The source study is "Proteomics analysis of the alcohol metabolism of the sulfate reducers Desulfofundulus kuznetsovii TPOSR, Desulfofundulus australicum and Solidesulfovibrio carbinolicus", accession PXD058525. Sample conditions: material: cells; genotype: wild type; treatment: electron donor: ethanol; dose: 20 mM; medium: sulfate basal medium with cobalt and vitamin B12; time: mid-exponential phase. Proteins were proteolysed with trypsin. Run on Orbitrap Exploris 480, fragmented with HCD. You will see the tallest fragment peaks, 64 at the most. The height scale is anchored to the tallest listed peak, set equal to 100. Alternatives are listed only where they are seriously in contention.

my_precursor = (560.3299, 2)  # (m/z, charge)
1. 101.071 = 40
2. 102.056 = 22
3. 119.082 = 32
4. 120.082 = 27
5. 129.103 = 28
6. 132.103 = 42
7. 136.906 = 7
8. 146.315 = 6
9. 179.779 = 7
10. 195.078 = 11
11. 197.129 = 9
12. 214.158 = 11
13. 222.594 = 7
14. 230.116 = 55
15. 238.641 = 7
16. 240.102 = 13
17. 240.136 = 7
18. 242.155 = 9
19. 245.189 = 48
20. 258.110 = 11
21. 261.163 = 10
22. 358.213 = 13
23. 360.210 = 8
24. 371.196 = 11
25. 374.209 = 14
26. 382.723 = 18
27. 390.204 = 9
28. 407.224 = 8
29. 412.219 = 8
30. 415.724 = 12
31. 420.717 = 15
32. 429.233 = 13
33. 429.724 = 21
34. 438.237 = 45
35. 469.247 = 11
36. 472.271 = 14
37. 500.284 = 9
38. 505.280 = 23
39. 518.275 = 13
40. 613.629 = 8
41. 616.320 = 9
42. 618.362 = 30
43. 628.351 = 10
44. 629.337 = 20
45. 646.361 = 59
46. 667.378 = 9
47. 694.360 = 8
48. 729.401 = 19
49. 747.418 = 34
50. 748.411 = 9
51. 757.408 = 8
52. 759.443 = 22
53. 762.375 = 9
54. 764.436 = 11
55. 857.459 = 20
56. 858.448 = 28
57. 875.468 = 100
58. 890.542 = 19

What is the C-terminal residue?
It is leucine or isoleucine (L/I).

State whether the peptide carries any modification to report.
Nope.

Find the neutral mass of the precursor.
Applying (m/z − 1.00728) × 2 yields 1118.645 Da.

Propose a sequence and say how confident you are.
#1 TQKFLEQIL | 99%

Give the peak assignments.
y1	132.103
y2	245.189
y7	890.542
b2	230.116
b3	358.213
b4	505.280
b5	618.362
b6	747.418
b6++	374.209
b7	875.468
b7++	438.237
b6-H2O	729.401
b7-H2O	857.459
b7-NH3	858.448
b7-H2O++	429.233
b7-NH3++	429.724
int. EQ-H2O	240.102
int. EQ	258.110
int. FL	261.163
int. LEQ	371.196
int. FLE	390.204
Imm-Q	101.071
Imm-E	102.056
Imm-F	120.082

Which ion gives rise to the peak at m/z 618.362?
The signal at m/z 618.362 is annotated b5: the first 5 residues (TQKFL), charge 1+.

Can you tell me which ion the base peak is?
Ion: b7. m/z: 875.468. Corresponds to the first 7 residues (TQKFLEQ), charge 1+.